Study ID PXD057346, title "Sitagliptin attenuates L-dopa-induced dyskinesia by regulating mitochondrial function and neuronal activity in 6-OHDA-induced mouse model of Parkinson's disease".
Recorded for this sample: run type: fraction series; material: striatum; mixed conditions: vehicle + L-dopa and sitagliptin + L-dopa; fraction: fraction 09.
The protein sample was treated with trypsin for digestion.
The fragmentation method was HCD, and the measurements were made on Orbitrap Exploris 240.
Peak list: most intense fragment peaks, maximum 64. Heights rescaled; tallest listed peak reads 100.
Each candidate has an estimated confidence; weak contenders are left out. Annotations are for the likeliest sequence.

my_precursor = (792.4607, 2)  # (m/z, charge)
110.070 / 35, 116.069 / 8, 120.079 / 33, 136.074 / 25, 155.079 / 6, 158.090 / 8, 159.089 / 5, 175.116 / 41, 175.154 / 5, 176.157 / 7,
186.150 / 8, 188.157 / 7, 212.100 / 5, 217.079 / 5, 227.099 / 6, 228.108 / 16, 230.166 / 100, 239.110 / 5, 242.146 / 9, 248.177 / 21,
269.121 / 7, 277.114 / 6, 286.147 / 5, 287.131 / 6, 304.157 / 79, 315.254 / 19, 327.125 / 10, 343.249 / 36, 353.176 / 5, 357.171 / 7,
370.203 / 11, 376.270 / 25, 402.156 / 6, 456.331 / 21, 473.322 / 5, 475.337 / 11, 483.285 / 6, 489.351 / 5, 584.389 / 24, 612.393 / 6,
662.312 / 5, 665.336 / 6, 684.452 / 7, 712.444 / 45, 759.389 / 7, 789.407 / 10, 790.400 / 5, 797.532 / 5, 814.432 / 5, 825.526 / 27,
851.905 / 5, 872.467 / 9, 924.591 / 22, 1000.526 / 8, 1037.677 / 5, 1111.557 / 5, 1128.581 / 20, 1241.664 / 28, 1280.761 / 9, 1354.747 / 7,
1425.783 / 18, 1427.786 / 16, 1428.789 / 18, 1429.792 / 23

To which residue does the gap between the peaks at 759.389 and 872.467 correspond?
Measured gap 113.078 versus residue mass 113.084: a match to leucine or isoleucine (L/I).

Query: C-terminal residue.
Residue: arginine (R).

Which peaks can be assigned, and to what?
175.116 is y1+; 304.157 is y2+; 759.389 is y6+; 872.467 is y7+; 1000.526 is y8+; 1128.581 is y9+; 1241.664 is y10+; 343.249 is b1+; 456.331 is b2+; 584.389 is b3+; 712.444 is b4+; 825.526 is b5+; 924.591 is b6+; 1037.677 is b7+; 1280.761 is b9+; 158.090 is y1-NH3+; 286.147 is y2-H2O+; 287.131 is y2-NH3+; 402.156 is y3-NH3+; 1111.557 is y9-NH3+; 315.254 is a1+; 684.452 is a4+; 797.532 is a5+; 242.146 is internal-LQ; 357.171 is internal-LQD; 370.203 is internal-LQQ; 483.285 is internal-LQQI; 230.166 is cleaved tag

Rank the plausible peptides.
(tmt)-ILQQIVLQDER
Probability correct: 99%
Next best: -

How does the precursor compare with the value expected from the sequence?
theoretical_mz=792.4695; error=-11.2 ppm.

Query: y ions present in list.
y1, y2, y6, y7, y8, y9 and y10.